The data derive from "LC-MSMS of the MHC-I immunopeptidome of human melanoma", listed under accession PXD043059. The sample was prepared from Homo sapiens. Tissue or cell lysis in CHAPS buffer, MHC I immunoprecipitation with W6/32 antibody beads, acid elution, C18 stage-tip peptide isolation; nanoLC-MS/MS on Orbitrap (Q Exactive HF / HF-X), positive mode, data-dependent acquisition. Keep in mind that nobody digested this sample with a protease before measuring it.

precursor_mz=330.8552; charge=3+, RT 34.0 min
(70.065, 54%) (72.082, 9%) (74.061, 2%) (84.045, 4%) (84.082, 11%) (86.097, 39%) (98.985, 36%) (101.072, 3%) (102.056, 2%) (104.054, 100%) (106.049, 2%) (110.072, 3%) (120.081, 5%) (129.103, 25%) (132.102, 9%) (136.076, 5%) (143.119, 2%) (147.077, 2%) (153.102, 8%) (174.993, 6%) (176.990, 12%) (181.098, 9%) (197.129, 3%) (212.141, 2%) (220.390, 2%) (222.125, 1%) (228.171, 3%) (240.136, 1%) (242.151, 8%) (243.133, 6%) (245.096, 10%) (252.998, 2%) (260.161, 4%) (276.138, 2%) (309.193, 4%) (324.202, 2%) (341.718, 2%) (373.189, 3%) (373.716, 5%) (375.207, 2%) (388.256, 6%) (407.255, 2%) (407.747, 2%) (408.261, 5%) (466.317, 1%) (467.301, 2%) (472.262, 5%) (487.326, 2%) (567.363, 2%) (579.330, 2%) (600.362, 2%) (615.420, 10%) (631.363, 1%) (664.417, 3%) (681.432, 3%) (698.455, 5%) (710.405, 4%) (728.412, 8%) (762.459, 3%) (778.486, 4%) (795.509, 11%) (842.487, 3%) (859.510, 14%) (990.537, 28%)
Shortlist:
  MPM(ox)KVKQL - 0.80
  M(ox)PMKVKQL - 0.15
Positional isomers that this scan does not fully resolve.
Precursor neutral mass: 989.544 Da
Fragment ions for the first candidate: y1 at 132.10; y2 at 260.16; y3 at 388.26; y4 at 487.33; y5 at 615.42; y6 at 762.46; y7 at 859.51; y2-18 at 242.15; y2-17 at 243.13; y6-64 at 698.46; y7-64 at 795.51; y7-17 at 842.49; int KV at 228.17; int PM(ox) at 245.10; int M(ox)K at 276.14; int PM(ox)K at 373.19; int M(ox)KV at 375.21; int PM(ox)KV at 472.26; int PM(ox)KVKQ at 728.41; imm P at 70.07; imm V at 72.08; imm Q-17 at 84.05; imm K-17 at 84.08; imm L/I at 86.10; imm Q at 101.07; imm M at 104.05